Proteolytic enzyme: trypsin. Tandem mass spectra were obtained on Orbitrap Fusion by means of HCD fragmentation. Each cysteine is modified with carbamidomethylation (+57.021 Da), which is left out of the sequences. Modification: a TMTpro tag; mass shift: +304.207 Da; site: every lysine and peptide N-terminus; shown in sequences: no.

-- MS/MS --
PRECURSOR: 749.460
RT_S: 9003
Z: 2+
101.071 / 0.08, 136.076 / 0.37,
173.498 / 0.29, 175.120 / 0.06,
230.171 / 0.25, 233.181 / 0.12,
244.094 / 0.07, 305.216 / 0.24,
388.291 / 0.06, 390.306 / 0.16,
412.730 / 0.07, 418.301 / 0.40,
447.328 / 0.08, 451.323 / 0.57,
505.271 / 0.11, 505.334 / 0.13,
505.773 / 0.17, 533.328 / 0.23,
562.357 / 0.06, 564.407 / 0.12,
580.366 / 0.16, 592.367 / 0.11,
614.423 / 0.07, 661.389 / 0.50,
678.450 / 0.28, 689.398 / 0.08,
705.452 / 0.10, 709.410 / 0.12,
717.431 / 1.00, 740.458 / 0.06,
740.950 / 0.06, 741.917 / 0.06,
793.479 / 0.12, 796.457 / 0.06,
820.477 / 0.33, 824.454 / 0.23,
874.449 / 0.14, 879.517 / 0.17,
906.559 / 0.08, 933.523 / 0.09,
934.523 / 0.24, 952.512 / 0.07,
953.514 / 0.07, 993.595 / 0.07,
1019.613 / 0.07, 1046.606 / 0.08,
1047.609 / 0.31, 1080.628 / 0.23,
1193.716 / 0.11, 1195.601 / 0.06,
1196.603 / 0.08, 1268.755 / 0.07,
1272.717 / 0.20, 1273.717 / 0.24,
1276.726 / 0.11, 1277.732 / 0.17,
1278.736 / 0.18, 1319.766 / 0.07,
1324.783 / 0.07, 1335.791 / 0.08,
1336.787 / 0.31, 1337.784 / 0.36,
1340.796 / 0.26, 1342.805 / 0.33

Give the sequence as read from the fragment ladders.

The precursor has m/z 749.460 and charge 2+, which gives a neutral mass of 1496.905 Da.

y ladder, read from the C-terminal end, beginning with water plus a proton (19.018):
y1 451.323: +432.305 = K(+304.21)
y2 564.407: +113.084 = L/I
y3 678.450: +114.043 = N
y4 793.479: +115.029 = D
y5 906.559: +113.080 = L/I
y6 993.595: +87.036 = S
y7 1080.628: +87.033 = S
From the last y ion to the intact peptide (MH+): 417.28 = L/I with the terminal +304.21

From a start of one proton (1.007), the b ions read from the N-terminal end:
b1 418.301: +417.294 = L/I with the terminal +304.21
b2 505.334: +87.033 = S
b3 592.367: +87.033 = S
b4 705.452: +113.085 = L/I
b5 820.477: +115.025 = D
b6 934.523: +114.046 = N
b7 1047.609: +113.086 = L/I
Remainder from the last b ion to MH+ minus water: 432.29 = K(+304.21)

The peptide LSSLDNLK is the match, with a theoretical mass of 1496.906 Da. Caveat: nothing in these steps tells L from I.

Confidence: confident, 99%
Marked peaks:
cleaved tag: 305.216
a1+: 390.306
b1+: 418.301
y1+: 451.323
b2+: 505.334
y2+: 564.407
b3+: 592.367
y3+: 678.450
b4+: 705.452
precursor-H2O++: 740.458
precursor-NH3++: 740.950
y4+: 793.479
b5+: 820.477
y5+: 906.559
b6+: 934.523
y6+: 993.595
a7+: 1019.613
b7+: 1047.609
y7+: 1080.628
Likely interfering peptide: IDQYQGADAVGLEEK (3+), giving b2+ 533.328, y2+ 580.366, b3+ 661.389, y3+ 709.410, b4+ 824.454, y5+ 879.517, b5+ 952.512, b8+ 1195.601